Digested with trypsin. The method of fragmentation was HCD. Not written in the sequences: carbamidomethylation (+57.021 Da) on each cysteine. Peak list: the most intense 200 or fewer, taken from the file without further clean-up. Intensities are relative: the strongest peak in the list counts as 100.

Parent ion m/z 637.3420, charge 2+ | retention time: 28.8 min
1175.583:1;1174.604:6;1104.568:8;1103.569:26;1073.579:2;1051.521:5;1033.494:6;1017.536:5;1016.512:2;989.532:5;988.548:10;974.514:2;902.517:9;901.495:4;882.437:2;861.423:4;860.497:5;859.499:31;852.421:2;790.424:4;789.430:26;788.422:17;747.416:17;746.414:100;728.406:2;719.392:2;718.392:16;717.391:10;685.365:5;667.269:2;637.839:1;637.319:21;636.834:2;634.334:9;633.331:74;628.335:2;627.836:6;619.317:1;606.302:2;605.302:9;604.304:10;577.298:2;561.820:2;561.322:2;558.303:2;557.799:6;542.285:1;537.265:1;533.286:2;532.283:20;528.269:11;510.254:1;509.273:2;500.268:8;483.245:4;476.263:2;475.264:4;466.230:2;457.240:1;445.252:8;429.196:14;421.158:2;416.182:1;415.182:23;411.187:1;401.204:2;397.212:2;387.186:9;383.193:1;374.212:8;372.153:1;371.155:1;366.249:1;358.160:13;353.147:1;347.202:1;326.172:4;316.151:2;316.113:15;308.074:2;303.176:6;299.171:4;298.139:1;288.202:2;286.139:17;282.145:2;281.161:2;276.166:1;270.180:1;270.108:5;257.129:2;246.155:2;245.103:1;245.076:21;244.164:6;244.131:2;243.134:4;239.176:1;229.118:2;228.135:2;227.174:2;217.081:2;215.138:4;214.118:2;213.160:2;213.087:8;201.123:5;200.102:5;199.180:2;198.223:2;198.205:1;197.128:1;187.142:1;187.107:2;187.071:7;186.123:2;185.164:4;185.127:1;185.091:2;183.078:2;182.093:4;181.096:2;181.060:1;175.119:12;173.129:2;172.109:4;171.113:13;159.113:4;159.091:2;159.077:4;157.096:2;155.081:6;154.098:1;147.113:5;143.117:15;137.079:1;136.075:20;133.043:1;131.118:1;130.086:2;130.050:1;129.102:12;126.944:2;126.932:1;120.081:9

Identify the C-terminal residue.
It is arginine (R).

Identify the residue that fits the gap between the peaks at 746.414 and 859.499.
Here the gap is 113.085, a match for leucine or isoleucine (L/I) with its residue mass of 113.084.

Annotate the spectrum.
175.119 is y1 | 246.155 is y2 | 303.176 is y3 | 374.212 is y4 | 445.252 is y5 | 532.283 is y6 | 633.331 is y7 | 746.414 is y8 | 859.499 is y9 | 988.548 is y10 | 1103.569 is y11 | 1174.604 is y12 | 171.113 is b2 | 286.139 is b3 | 415.182 is b4 | 528.269 is b5 | 728.406 is y8-H2O | 510.254 is b5-H2O | 143.117 is a2 | 387.186 is a4 | 500.268 is a5 | 159.077 is internal SA | 187.071 is internal AD | 187.142 is internal IT-CO | 197.128 is internal IT-H2O | 199.180 is internal II-CO | 200.102 is internal AAG | 215.138 is internal IT | 217.081 is internal DE-CO | 227.174 is internal II | 243.134 is internal EI | 245.076 is internal DE | 316.113 is internal ADE | 358.160 is internal DEI | 429.196 is internal ADEI | 416.182 is b4+i | 533.286 is y6+i | 634.334 is y7+i | 747.416 is y8+i | 860.497 is y9+i | 1104.568 is y11+i

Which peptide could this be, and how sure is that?
VADEIITSAAGAR, probability 99%

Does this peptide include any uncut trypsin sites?
It has none.

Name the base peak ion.
The annotation at m/z 746.414 is y8, which stands for the last 8 residues (ITSAAGAR), charge 1+.

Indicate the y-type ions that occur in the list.
y1, y2, y3, y4, y5, y6, y7, y8, y9, y10, y11 and y12.

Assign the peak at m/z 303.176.
The peak at m/z 303.176 belongs to y3, i.e. the last 3 residues (GAR), charge 1+.